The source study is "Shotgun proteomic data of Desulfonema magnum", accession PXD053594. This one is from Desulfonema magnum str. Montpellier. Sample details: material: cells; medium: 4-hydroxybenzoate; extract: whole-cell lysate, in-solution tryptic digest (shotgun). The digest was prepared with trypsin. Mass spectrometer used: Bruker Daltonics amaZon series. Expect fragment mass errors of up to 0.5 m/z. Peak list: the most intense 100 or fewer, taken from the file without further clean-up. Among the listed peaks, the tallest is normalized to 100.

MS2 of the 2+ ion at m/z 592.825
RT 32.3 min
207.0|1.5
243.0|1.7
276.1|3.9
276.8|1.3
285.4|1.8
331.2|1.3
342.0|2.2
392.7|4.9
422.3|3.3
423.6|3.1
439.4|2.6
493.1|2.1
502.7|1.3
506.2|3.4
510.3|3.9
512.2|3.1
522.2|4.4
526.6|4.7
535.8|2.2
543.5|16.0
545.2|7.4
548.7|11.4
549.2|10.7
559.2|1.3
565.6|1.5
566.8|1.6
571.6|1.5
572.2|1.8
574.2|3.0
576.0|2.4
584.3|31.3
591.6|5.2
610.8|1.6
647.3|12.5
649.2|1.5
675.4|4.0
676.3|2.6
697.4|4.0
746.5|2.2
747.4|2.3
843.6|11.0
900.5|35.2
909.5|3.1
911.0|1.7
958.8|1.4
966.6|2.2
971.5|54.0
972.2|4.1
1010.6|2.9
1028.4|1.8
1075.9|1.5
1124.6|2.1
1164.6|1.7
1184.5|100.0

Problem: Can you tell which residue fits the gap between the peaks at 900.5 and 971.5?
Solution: Difference 71.0, in line with alanine (A) (residue mass 71.0).

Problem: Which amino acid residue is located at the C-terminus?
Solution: The residue is arginine (R).

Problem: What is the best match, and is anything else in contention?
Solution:
1. VNAGPVHAYTR 99%

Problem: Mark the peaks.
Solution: 276.1 is y2; 510.3 is y4; 543.5 is y10^2+; 584.3 is prec-H2O^2+; 647.3 is y5; 675.4 is b7; 843.6 is y7; 900.5 is y8; 909.5 is b9; 971.5 is y9; 1010.6 is b10

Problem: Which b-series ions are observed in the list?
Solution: b7, b9 and b10.

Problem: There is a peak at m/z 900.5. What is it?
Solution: m/z 900.5: y8, the last 8 residues (GPVHAYTR), charge 1+.

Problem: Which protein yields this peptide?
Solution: 3-dehydroquinate synthase (aroB1, A0A975BLL5), residues 214 to 224.